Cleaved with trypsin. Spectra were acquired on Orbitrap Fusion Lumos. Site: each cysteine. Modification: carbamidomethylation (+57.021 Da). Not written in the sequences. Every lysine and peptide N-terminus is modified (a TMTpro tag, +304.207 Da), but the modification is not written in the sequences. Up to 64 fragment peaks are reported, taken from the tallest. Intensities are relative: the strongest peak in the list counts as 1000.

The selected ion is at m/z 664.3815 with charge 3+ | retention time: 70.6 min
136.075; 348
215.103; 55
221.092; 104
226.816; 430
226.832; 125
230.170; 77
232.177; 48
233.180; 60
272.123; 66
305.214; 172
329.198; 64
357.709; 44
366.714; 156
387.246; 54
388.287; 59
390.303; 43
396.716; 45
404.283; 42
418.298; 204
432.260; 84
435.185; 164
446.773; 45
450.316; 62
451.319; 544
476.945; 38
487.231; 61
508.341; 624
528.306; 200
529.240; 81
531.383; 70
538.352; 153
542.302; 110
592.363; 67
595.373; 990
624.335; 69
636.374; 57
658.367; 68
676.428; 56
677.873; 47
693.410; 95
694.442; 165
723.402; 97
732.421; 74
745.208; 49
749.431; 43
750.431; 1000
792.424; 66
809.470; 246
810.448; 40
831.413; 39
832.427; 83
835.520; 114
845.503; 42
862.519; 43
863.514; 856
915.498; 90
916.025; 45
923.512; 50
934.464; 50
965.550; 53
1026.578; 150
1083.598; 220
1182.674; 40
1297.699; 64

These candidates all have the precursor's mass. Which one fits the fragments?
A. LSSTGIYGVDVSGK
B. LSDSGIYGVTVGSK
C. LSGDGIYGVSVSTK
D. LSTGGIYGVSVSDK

LSSTGIYGVDVSGK (A). Matched b and y fragment ions: 15 for A, 6 for B, 2 for C and 3 for D.

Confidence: near certain
Matched peaks: b5+ (750.43); y3+ (595.37); b6+ (863.51); y2+ (508.34); y1+ (451.32); Imm-Y (136.08); y5+ (809.47); b8+ (1083.60); b1+ (418.30); cleaved tag (305.21); y4+ (694.44); internal YGVD (435.19); b7+ (1026.58); a6+ (835.52); internal YG (221.09); b4+ (693.41); b5-H2O+ (732.42); b3+ (592.36); internal GVD (272.12); b10+ (1297.70); y4-H2O+ (676.43); internal VD (215.10); y7+ (965.55); a1+ (390.30); b6-H2O+ (845.50); b9+ (1182.67)